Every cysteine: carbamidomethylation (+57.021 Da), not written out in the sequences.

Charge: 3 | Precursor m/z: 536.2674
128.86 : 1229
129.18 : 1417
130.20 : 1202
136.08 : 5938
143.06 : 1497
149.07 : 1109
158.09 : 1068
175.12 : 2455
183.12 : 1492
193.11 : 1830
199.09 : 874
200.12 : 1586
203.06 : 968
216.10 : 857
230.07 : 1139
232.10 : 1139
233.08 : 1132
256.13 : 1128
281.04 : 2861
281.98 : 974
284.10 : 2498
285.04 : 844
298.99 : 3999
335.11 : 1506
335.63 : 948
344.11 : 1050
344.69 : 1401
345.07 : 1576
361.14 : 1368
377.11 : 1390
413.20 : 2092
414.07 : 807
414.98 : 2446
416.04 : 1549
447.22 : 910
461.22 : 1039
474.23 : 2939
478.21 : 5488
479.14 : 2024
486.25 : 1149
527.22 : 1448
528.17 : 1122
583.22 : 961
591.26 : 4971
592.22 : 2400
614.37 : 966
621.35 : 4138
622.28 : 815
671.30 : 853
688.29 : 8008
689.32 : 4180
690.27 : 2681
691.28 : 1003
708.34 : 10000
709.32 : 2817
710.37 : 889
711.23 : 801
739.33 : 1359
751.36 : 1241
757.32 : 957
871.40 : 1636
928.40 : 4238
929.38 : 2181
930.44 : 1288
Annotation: y1 +R (175.12), y3 +SD (377.11), y4 +T (478.21), y5 +L (591.26), y6 +P (688.29), y6^2 (344.69), b2 +TK (230.07), y1-17 (158.09), y4-17 (461.22), a3 (298.99), imm. Y (136.08), y4 isotope (479.14), y5 isotope (592.22)
First choice: TKPWENYPLTSDR
Certainty: 99%
Lower-ranked matches: nothing close
PTMs: none
Formula: C72H107N19O23
Precursor mass error: +1.0 ppm
Matched intensity: 32%
Backbone bonds with an ion: 6 of 12
Taxon: Trichodesmium erythraeum
Residues the ladder does not order: T1-K2, P3-Y7, S11-D12

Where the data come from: Source species: Trichodesmium erythraeum IMS101. Sample conditions: strain: IMS101. The peptides result from digestion with trypsin. The spectra were recorded on Orbitrap Fusion. Expect fragment mass errors of up to 0.5 m/z.